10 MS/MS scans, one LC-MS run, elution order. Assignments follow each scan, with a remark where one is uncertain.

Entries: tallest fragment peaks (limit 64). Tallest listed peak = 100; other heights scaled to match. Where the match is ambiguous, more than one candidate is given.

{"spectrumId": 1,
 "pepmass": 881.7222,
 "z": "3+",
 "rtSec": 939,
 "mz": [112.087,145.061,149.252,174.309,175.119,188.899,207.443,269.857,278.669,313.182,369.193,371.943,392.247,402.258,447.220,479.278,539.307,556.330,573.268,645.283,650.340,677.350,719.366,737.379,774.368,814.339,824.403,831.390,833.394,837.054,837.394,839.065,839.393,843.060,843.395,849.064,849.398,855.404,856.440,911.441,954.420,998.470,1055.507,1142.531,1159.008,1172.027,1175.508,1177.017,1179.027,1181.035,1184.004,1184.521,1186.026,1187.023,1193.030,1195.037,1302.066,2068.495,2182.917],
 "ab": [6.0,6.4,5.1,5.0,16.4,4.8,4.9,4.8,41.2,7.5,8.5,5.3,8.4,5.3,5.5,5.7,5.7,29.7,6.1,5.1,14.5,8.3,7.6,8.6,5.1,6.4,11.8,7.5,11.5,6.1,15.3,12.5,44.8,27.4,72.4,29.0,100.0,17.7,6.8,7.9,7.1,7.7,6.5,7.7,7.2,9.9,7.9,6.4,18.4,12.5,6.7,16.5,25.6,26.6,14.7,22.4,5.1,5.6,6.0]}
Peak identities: y1 (175.119) | y3 (402.258) | y5 (556.330) | y5^2 (278.669) | y9 (954.420) | b1 (392.247) | b2 (479.278) | b4 (650.340) | b5 (737.379) | b6 (824.403) | b7 (911.441) | b8 (998.470) | b9 (1055.507) | b10 (1142.531) | y5-NH3 (539.307) | y6-H3PO4^2 (313.182) | y9-H3PO4 (856.440) | y18-H3PO4^2 (774.368) | y18-H2O^2 (814.339) | b5-H2O (719.366) | b25-H3PO4^2 (1186.026) | prec-H3PO4^3 (849.064) | Imm-R-NH3 (112.087)
Proposed sequence: (+304.21)-SSGNSSSSGSGSGSTSAGSSS(+79.97)PGARR
Assignment confidence: good, 95%
Competing matches: none close
Molecular formula: C90[13C]7H165N34[15N]2O48P | Protein: Aspartyl/asparaginyl beta-hydroxylase (ASPH, Q12797) | Precursor neutral mass: 2642.145 Da

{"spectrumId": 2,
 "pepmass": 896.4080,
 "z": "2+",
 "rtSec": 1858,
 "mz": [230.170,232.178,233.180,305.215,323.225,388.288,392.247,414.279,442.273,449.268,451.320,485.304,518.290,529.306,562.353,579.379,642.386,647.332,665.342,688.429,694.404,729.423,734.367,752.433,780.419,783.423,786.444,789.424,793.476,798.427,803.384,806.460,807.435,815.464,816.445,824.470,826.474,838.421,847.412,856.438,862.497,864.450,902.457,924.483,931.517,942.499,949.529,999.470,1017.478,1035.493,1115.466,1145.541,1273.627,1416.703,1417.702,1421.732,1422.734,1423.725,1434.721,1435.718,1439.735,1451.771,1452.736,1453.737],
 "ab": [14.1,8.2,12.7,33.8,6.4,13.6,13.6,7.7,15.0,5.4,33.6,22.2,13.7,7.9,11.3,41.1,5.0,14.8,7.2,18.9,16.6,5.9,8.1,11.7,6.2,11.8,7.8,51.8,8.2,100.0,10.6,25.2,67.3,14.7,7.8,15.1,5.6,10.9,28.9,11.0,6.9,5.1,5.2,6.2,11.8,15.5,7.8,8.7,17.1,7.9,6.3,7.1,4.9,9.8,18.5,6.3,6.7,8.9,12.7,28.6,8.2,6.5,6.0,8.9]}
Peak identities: y1 (451.320) | y2 (579.379) | y3 (694.404) | y4 (793.476) | b1 (392.247) | b2 (449.268) | y2-NH3 (562.353) | y5-H3PO4 (862.497) | y6-H3PO4 (949.529) | b3-H3PO4 (518.290) | b4-H3PO4 (647.332) | b5-H3PO4 (734.367) | b8-H3PO4 (1115.466) | prec-H3PO4^2 (847.412) | whole tag (305.215)
Proposed sequence: (+304.21)-SGS(+79.97)ESS(+79.97)VDQK(+304.21)
Assignment confidence: fair, 80%
Competing matches: (+304.21)-SGSES(+79.97)S(+79.97)VDQK(+304.21) (speculative, 15%)
Protein: Serine/arginine repetitive matrix protein 2 (SRRM2, Q9UQ35) | Precursor neutral mass: 1790.801 Da

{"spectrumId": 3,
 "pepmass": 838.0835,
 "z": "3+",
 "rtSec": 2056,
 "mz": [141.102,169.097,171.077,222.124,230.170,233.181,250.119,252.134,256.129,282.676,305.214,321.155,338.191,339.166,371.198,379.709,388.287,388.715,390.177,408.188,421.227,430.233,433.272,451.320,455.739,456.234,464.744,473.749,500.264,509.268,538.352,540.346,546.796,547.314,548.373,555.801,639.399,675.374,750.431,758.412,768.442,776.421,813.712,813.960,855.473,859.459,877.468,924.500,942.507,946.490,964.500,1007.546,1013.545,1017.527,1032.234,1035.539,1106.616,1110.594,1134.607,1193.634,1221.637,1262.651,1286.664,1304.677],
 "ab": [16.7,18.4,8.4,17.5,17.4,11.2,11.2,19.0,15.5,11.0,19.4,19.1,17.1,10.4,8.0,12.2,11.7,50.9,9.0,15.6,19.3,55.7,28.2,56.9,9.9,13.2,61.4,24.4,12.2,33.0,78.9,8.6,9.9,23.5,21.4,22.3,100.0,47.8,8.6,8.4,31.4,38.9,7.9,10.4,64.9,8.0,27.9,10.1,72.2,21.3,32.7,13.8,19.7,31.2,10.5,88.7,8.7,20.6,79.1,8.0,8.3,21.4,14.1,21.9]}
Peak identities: y1 (451.320) | y2 (538.352) | y3 (639.399) | y4 (768.442) | y5 (855.473) | y6 (942.507) | y7 (1013.545) | y8 (1110.594) | y8^2 (555.801) | b1 (433.272) | b2 (547.314) | b3 (675.374) | b4 (776.421) | b5 (877.468) | b6 (964.500) | b7 (1035.539) | b8 (1134.607) | b9 (1221.637) | y4-H2O (750.431) | y6-H2O (924.500) | y8-H2O^2 (546.796) | y9-H3PO4 (1193.634) | b4-H2O (758.412) | b5-H2O (859.459) | b6-H2O (946.490) | b7-H2O (1017.527) | b10-H3PO4 (1304.677) | a7 (1007.546) | a8 (1106.616) | internal PA-CO (141.102) | internal PA (169.097) | internal PAS (256.129) | whole tag (305.214)
Proposed sequence: (+304.21)-QNQTTSAVST(+79.97)PASSETSK(+304.21)
Assignment confidence: good, 95%
Competing matches: none close
Molecular formula: C88[13C]14H173N24[15N]4O42P | Protein: E3 SUMO-protein ligase RanBP2 (RANBP2, P49792) | Precursor neutral mass: 2511.229 Da

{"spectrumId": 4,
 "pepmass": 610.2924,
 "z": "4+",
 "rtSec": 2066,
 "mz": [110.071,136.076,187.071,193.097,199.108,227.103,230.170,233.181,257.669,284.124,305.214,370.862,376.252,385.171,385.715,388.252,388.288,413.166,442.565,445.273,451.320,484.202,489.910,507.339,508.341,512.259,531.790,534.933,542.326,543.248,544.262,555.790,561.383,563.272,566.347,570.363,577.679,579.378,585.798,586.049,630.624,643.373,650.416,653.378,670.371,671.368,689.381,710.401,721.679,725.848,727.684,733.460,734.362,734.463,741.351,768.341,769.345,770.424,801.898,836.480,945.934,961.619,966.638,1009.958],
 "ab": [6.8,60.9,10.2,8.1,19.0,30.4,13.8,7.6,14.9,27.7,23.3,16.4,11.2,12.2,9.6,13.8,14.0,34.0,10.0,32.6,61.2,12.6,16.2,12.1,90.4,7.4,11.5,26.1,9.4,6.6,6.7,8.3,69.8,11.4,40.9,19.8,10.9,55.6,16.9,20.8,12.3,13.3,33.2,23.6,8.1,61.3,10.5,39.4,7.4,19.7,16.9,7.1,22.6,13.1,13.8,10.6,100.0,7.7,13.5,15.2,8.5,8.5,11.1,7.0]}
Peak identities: y1 (451.320) | y2 (566.347) | y3 (653.378) | y4 (710.401) | b4 (770.424) | b4^2 (385.715) | b7-H3PO4^2 (555.790) | b11-H3PO4^2 (734.362) | prec-H3PO4^4 (585.798) | Imm-H (110.071) | Imm-Y (136.076) | whole tag (305.214) | prec-H3PO4^4+i (586.049)
Proposed sequence: (+304.21)-HGRDS(+79.97)RDGWGGYGSDK(+304.21)
Assignment confidence: good, 90%
Competing matches: none close
Molecular formula: C88[13C]14H155N28[15N]4O35P | Precursor neutral mass: 2437.140 Da

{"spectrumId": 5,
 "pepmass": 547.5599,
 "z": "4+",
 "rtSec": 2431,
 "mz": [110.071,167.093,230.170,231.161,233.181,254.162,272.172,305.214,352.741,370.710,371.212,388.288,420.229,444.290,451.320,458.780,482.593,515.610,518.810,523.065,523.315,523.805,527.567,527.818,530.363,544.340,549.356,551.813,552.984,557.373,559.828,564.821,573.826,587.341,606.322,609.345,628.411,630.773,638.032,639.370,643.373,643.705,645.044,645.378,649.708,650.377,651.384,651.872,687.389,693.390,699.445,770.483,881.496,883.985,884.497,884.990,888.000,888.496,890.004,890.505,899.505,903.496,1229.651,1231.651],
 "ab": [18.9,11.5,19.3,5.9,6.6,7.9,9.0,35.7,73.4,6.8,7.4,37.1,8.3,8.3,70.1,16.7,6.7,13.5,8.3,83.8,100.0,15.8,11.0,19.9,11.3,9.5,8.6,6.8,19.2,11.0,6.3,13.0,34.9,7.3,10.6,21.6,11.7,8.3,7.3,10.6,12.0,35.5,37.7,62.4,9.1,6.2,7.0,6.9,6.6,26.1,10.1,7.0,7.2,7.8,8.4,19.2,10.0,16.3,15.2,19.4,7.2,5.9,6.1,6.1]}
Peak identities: y1 (451.320) | y3^2 (352.741) | b1^2 (231.161) | b6^2 (458.780) | b8^2 (573.826) | b9^2 (609.345) | y9-H3PO4^2 (651.872) | y10-H3PO4^2 (687.389) | b2-NH3 (557.373) | b3-NH3 (628.411) | b4-NH3 (699.445) | b5-NH3 (770.483) | b8-H2O^2 (564.821) | b11-H3PO4^2 (693.390) | prec-H3PO4^4 (523.065) | whole tag (305.214) | prec-H3PO4^4+i (523.315)
Proposed sequence: (+304.21)-RLAAAEETAVS(+79.97)PRK(+304.21)
Assignment confidence: firm, 99%
Competing matches: none close
Molecular formula: C79[13C]14H162N23[15N]4O30P | Protein: Protein PAXX (PAXX, Q9BUH6) | Precursor neutral mass: 2186.210 Da

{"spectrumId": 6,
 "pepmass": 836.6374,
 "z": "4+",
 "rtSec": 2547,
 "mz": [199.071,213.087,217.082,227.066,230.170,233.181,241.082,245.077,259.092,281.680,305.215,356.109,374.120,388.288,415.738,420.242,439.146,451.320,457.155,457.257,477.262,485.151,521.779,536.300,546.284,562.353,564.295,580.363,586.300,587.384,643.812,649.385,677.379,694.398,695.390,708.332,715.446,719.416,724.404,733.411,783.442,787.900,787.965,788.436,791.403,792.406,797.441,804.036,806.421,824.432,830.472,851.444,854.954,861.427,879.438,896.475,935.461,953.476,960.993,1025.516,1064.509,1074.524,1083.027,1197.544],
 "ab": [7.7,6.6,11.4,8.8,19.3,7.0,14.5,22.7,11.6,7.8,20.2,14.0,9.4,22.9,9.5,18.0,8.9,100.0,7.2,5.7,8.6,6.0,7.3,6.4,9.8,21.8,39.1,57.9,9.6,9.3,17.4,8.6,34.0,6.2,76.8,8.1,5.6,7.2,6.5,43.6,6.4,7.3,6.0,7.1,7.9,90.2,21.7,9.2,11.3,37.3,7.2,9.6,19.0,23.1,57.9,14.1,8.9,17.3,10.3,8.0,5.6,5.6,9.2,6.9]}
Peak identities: y1 (451.320) | y2 (580.363) | y3 (695.390) | y4 (824.432) | y5 (953.476) | y7 (1197.544) | y2-H2O (562.353) | y2-H2O^2 (281.680) | y3-H2O (677.379) | y4-H2O (806.421) | y5-H2O (935.461) | y6-H2O (1064.509) | b3-NH3 (546.284) | internal EED-H2O (356.109) | internal EED (374.120) | internal PGK(+304.21) (587.384) | internal PGK(+304.21)Q (715.446) | internal PGK(+304.21)QD (830.472) | whole tag (305.215)
Proposed sequence: (+304.21)-NGSLDS(+79.97)PGK(+304.21)QDTEEDEEEDEK(+304.21)
Assignment confidence: fair, 70%
Competing matches: (+304.21)-NGSLDSPGK(+304.21)QDT(+79.97)EEDEEEDEK(+304.21) (speculative, 15%)
Protein: Nuclear migration protein nudC (NUDC, Q9Y266) | Precursor neutral mass: 3342.520 Da

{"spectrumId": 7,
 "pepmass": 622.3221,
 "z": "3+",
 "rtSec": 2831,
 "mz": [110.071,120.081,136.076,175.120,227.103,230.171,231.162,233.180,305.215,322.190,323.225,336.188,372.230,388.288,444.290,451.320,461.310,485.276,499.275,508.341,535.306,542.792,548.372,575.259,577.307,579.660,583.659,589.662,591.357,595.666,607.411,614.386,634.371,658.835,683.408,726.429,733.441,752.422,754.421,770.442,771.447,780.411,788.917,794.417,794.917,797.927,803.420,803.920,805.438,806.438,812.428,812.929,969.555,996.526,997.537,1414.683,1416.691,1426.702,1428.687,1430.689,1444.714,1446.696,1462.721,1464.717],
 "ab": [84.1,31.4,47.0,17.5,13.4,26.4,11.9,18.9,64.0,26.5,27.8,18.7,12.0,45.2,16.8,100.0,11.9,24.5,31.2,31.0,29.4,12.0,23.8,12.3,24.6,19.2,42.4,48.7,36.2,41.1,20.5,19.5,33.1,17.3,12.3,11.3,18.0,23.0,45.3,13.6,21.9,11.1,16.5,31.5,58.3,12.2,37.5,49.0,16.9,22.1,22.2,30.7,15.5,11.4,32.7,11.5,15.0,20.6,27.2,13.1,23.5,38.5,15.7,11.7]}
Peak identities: y1 (451.320) | y2 (614.386) | b1^2 (231.162) | b3 (771.447) | b5 (997.537) | b5^2 (499.275) | b6^2 (542.792) | y3-H3PO4 (683.408) | y4-H3PO4 (770.442) | y6-H3PO4 (996.526) | b2-NH3 (591.357) | b3-NH3 (754.421) | b7-H3PO4^2 (577.307) | b8-H3PO4^2 (658.835) | a5 (969.555) | prec-H3PO4^3 (589.662) | Imm-F (120.081) | Imm-Y (136.076) | whole tag (305.215)
Proposed sequence: (+304.21)-RFYPESS(+79.97)YK(+304.21)
Assignment confidence: firm, 98%
Competing matches: none close
Molecular formula: C71[13C]14H128N15[15N]4O25P | Protein: Occludin (OCLN, Q16625) | Precursor neutral mass: 1863.944 Da

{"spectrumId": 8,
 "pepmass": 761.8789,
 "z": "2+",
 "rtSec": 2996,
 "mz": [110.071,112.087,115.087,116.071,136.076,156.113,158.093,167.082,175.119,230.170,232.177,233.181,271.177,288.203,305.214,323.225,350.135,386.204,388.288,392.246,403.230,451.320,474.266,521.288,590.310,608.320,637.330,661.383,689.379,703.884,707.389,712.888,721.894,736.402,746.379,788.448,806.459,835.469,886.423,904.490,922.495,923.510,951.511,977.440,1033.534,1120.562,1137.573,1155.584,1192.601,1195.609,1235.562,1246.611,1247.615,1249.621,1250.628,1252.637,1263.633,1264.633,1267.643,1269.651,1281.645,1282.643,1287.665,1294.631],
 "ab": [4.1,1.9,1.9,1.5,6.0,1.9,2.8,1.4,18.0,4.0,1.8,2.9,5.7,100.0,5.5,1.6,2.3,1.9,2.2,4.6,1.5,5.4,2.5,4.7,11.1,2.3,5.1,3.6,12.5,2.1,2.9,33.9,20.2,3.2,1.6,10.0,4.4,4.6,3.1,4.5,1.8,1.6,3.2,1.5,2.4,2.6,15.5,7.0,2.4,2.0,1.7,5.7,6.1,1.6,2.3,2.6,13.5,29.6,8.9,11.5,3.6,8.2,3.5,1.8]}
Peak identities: y1 (175.119) | y2 (288.203) | y3 (403.230) | y4 (474.266) | y5 (637.330) | y6 (736.402) | y7 (835.469) | b1 (392.246) | b2 (521.288) | b5 (886.423) | b8 (1235.562) | y1-NH3 (158.093) | y2-NH3 (271.177) | y3-NH3 (386.204) | y8-H3PO4 (904.490) | y9-H3PO4 (1033.534) | b3-H3PO4 (590.310) | b4-H3PO4 (689.379) | b5-H3PO4 (788.448) | b6-H3PO4 (951.511) | b8-H3PO4 (1137.573) | prec-H3PO4^2 (712.888) | internal YAD (350.135) | Imm-R-NH3 (112.087) | Imm-Y (136.076) | whole tag (305.214)
Proposed sequence: (+304.21)-SES(+79.97)VVYADIR
Assignment confidence: firm, 99%
Competing matches: none close
Molecular formula: C57[13C]7H105N14[15N]2O24P | Protein: Myelin protein zero-like protein 1 (MPZL1, O95297) | Precursor neutral mass: 1521.743 Da

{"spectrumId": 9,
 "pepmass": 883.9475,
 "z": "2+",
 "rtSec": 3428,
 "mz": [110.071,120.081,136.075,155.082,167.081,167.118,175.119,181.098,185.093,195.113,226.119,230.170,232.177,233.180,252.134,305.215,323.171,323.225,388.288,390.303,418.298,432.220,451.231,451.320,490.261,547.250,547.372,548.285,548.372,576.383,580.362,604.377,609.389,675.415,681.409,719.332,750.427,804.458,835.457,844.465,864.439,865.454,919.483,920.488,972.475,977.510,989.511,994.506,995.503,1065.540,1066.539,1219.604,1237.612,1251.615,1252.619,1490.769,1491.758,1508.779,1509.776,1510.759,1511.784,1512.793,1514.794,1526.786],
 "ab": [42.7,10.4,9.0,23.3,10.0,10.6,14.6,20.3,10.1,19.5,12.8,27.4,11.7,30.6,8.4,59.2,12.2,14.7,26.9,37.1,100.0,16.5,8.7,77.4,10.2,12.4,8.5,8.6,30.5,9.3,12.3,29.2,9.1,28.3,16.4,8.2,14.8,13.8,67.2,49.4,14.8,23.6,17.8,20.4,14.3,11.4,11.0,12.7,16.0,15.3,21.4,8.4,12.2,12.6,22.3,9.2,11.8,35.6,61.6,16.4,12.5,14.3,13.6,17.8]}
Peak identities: y1 (451.320) | y2 (580.362) | y3 (681.409) | b1 (418.298) | b2 (604.377) | b3 (675.415) | b4 (804.458) | b5 (919.483) | y4-H3PO4 (750.427) | y5-H3PO4 (865.454) | y6-H3PO4 (994.506) | y7-H3PO4 (1065.540) | y8-H3PO4 (1251.615) | a1 (390.303) | a2 (576.383) | whole tag (305.215) | b5+i (920.488)
Proposed sequence: (+304.21)-LWAEDS(+79.97)TEK(+304.21)
Assignment confidence: firm, 98%
Competing matches: none close
Molecular formula: C63[13C]14H122N13[15N]4O27P | Protein: Protein phosphatase 1 regulatory subunit 12A (PPP1R12A, O14974) | Precursor neutral mass: 1765.880 Da

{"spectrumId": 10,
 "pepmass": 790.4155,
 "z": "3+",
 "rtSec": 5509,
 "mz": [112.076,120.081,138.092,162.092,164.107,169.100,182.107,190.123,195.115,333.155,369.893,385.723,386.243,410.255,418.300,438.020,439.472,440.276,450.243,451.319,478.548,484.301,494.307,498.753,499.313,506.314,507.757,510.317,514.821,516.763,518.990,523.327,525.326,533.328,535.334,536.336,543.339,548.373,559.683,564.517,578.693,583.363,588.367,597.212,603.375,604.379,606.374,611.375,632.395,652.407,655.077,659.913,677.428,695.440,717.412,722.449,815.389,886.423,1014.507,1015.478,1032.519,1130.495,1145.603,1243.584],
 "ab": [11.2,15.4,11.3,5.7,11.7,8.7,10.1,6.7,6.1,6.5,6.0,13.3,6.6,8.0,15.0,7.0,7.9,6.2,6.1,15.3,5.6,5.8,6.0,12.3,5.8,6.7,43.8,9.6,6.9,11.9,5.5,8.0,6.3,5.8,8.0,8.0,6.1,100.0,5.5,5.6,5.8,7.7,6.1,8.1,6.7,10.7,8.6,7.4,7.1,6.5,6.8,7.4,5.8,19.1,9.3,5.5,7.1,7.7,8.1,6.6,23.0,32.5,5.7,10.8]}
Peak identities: y1 (451.319) | y2 (548.373) | y3 (695.440) | b1 (418.300) | b4 (815.389) | b5 (886.423) | b6 (1015.478) | b7 (1130.495) | b8 (1243.584) | y3-H2O (677.428) | b3-H3PO4 (588.367) | b4-H3PO4 (717.412) | b7-H3PO4 (1032.519) | b8-H3PO4 (1145.603) | internal ANF (333.155) | Imm-F (120.081)
Proposed sequence: (+304.21)-ITS(+79.97)EAEDLVANFFPK(+304.21)
Assignment confidence: fair, 65%
Competing matches: (+304.21)-IT(+79.97)SEAEDLVANFFPK(+304.21) (speculative, 30%)
Protein: Proteasome activator complex subunit 3 (PSME3, P61289) | Precursor neutral mass: 2368.225 Da

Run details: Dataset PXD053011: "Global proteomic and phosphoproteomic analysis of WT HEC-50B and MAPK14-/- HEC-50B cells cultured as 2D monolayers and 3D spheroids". Taxon: Homo sapiens. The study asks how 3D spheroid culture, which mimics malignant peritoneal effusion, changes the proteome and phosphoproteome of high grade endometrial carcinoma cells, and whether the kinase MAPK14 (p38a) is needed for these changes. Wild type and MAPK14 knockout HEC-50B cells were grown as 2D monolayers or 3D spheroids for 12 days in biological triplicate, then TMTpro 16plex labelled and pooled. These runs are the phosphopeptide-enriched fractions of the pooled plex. Recorded for this sample: strain: HEC-50B; material: cells; time: 12 days culture; extract: phosphopeptides (Fe-NTA enrichment); mixed conditions: wild type and MAPK14 knockout, 2D monolayer and 3D spheroid; fraction: 4. Digest: trypsin. Instrument = Orbitrap Exploris 480; fragmentation = HCD.